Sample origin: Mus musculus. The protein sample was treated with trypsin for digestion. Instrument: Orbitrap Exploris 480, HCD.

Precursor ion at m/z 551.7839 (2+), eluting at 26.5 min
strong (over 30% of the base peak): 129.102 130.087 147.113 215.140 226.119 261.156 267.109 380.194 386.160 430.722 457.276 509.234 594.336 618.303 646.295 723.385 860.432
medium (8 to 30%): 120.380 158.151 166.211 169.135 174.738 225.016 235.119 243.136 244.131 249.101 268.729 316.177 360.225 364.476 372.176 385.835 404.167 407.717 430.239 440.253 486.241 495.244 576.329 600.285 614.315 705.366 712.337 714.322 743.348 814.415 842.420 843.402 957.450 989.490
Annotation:
129.102	y1-H2O+
130.087	y1-NH3+
147.113	y1+
215.140	a2+
235.119	int(HP)
243.136	b2+
244.131	y2-NH3+
249.101	int(EH-H2O)
261.156	y2+
267.109	int(EH)
360.225	y3+
372.176	b6++
380.194	b3+
386.160	int(HEH-H2O)
404.167	int(HEH)
430.722	y7++
440.253	y4-NH3+
457.276	y4+
486.241	y8-H2O++
495.244	y8++
509.234	b4+
594.336	y5+
618.303	a5+
646.295	b5+
705.366	y6-H2O+
723.385	y6+
743.348	b6+
842.420	b7+
843.402	y7-NH3+
860.432	y7+
989.490	y8+
Call: IEHEHPVNK, probability 99%
Mods: none
Chemical formula: C48H75N15O15
Share of listed intensity explained: 78%
Cleavages seen: 8 of 8
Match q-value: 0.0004
Precursor neutral mass: 1101.553 Da
Termini: one end was not made by the enzyme